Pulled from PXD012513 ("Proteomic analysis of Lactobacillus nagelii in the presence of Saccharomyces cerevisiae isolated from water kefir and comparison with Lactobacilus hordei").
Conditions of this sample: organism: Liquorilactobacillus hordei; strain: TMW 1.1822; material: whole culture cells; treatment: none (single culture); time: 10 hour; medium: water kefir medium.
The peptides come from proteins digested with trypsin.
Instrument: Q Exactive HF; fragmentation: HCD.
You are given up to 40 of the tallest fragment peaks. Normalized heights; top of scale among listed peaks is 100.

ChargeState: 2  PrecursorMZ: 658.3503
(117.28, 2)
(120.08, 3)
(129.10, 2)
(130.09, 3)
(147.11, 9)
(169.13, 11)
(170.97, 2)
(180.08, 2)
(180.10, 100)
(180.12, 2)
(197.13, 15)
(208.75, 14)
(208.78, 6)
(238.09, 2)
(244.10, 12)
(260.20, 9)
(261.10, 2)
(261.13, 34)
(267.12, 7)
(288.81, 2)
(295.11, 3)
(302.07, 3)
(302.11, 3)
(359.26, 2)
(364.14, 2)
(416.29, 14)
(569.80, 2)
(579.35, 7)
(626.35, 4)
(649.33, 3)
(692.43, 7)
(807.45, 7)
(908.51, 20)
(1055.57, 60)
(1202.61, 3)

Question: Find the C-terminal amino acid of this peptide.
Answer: Lysine (K)

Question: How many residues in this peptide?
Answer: Number of residues: 11.

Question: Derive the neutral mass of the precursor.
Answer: Multiplying (m/z − 1.00728) by 2 gives a neutral mass of 1314.686 Da.

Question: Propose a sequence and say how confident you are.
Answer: LM[+15.9949]FTDLYGVIK (very strong)

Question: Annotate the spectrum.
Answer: 147.11 (y1) | 260.20 (y2) | 359.26 (y3) | 416.29 (y4) | 579.35 (y5) | 692.43 (y6) | 807.45 (y7) | 908.51 (y8) | 1055.57 (y9) | 1202.61 (y10) | 261.13 (b2) | 129.10 (y1-18) | 130.09 (y1-17) | 197.13 (b2-64) | 626.35 (precursor-64(2+)) | 267.12 (int(M[+15.9949]F-28)) | 295.11 (int(M[+15.9949]F)) | 120.08 (immonium F)

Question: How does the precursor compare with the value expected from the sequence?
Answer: Against the calculated m/z of 658.3520, the error is -2.5 ppm.